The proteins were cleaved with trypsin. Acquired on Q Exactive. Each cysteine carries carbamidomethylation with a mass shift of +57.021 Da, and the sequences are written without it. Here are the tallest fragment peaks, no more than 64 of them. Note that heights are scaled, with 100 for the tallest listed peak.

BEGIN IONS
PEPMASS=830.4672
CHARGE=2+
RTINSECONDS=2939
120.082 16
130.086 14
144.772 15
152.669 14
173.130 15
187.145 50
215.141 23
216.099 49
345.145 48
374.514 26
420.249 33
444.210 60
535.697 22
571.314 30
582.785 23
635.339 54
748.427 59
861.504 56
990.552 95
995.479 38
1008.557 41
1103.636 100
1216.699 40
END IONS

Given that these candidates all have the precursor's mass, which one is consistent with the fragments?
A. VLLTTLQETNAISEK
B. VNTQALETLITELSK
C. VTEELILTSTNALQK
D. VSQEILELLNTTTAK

It is D, VSQEILELLNTTTAK. Per candidate, the matched b and y ions number 0 for A, 0 for B, 0 for C and 8 for D.

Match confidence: 0.99
What each peak is:
y1-NH3: 130.09
int(SQ): 216.10
int(SQE): 345.15
y4: 420.25
b4: 444.21
y6: 635.34
y7: 748.43
y8: 861.50
y9: 990.55
b9-NH3: 1008.56
y10: 1103.64
y11: 1216.70